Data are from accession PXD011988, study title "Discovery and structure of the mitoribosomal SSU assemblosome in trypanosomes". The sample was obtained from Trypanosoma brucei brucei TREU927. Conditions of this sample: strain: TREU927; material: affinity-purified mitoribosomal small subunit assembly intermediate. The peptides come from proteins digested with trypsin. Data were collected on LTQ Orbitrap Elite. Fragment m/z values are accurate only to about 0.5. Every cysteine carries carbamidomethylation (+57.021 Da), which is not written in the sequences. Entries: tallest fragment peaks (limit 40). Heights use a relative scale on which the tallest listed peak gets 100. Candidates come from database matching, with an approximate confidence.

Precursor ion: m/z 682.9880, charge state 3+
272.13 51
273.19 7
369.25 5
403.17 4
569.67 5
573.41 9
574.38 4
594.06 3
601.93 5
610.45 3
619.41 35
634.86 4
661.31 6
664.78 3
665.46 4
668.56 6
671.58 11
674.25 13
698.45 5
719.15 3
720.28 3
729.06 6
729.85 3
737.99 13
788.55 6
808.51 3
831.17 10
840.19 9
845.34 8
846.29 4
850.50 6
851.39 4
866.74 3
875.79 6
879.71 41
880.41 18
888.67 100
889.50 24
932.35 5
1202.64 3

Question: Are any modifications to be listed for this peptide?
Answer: None.

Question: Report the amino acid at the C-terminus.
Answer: The residue is arginine (R).

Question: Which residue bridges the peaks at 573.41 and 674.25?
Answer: The two peaks differ by 100.84; this matches threonine (T), residue mass 101.05.

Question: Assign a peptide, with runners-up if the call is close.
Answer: SPLANKSPDEYGNTWDPR [confident, 99%]

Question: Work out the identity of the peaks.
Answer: 272.13 (y2); 573.41 (y4); 574.38 (y4 M+1); 601.93 (b11++); 674.25 (y5); 698.45 (b7); 719.15 (y12++); 729.06 (b14-H2O++); 737.99 (b14++); 788.55 (y6); 831.17 (b15++ or y14-H2O++); 840.19 (y14++); 845.34 (y7); 846.29 (y7 M+1); 879.71 (b16-H2O++); 888.67 (b16++); 1202.64 (b11)

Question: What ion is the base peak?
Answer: The signal at m/z 888.67 is annotated b16++: the first 16 residues (SPLANKSPDEYGNTWD), charge 2+.

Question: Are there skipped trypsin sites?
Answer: 1 missed, following K6.

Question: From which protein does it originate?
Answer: Uncharacterized protein (Tb11.01.7140, Q381N5), residues 41 to 58.